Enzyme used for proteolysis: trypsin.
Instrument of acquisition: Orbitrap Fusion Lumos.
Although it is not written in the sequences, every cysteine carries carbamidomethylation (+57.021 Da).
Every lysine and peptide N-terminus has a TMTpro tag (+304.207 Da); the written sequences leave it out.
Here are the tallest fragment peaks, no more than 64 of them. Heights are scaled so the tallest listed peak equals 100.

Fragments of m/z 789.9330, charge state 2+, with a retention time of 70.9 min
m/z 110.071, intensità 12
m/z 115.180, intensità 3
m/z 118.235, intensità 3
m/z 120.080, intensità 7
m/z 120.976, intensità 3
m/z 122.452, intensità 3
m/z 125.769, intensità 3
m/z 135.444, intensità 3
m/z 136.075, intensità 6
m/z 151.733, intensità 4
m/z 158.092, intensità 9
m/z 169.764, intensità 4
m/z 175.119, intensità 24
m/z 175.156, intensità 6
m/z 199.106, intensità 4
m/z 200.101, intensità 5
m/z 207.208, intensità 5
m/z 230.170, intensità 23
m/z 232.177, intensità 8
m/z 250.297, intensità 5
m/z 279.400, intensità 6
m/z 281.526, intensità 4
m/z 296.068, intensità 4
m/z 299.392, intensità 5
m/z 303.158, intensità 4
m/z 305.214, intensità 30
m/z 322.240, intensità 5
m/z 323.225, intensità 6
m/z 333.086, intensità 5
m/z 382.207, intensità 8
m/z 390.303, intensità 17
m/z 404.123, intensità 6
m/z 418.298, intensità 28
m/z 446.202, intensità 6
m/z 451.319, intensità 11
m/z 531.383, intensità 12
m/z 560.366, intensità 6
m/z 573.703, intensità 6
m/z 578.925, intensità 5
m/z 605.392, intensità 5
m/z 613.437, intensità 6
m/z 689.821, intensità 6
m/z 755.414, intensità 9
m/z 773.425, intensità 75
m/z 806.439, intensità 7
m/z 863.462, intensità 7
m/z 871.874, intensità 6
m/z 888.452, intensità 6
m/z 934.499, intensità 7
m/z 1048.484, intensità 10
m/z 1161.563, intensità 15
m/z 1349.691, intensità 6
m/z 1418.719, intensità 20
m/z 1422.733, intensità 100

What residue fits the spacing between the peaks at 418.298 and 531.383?
Gap 113.085: leucine or isoleucine (L/I), residue mass 113.084.

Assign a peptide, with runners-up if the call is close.
IICDGAASIQAR
Reliability: 99%

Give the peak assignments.
158.092  y1-NH3
175.119  y1
200.101  int(GAA)
305.214  intact tag
333.086  int(CDG)
390.303  a1
404.123  int(CDGA)
418.298  b1
531.383  b2
755.414  y8-H2O
773.425  y8
806.439  b4
863.462  b5
888.452  y9
934.499  b6
1048.484  y10
1161.563  y11

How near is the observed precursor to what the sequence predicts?
Theoretical m/z 789.9333; mass error -0.4 ppm.

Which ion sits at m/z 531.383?
The peak at m/z 531.383 is assigned to b2, which represents the first 2 residues (II), charge 1+.

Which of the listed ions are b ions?
b1, b2, b4, b5 and b6.

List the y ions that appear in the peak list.
y1, y8, y9, y10 and y11.